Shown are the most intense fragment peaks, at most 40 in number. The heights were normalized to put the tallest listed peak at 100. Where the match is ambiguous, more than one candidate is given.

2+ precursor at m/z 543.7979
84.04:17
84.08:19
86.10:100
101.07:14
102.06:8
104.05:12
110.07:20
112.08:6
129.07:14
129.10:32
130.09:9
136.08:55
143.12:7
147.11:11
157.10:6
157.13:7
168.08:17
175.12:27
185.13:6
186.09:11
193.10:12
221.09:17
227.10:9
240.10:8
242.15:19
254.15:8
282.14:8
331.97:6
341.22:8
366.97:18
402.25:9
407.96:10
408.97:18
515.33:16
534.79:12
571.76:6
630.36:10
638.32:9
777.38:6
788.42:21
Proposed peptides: {"QGIGTDIVQR": "99%"}
Molecular formula: C45H79N15O16
Intensity explained: 43%
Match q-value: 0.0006
From protein: N-acetyltransferase, GCN5-related (NITMOv2_0305, A0A0K2G712)
Species: Nitrospira moscoviensis
Neutral mass: 1085.581 Da
What each peak is:
m/z 175.12: y1
m/z 402.25: y3
m/z 515.33: y4
m/z 630.36: y5
m/z 788.42: y7
m/z 186.09: b2
m/z 168.08: b2-H2O
m/z 282.14: b3-NH3
m/z 101.07: a1
m/z 534.79: parent-H2O++
m/z 341.22: int. IVQ
m/z 84.04: Q-NH3 immonium
m/z 86.10: L/I immonium

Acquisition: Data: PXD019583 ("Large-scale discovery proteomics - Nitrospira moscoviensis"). Taxonomy: Nitrospira moscoviensis. Sample details: run type: fraction series; strain: M-1; genome: NZ_CP011801.1; material: cells; medium: NOB mineral salts medium with nitrite; setting: membrane bioreactor, steady state; extract: soluble protein fraction, high pH reversed-phase fractionated; fraction: high pH fraction 3. Cleavage enzyme: trypsin. Instrument = Q Exactive.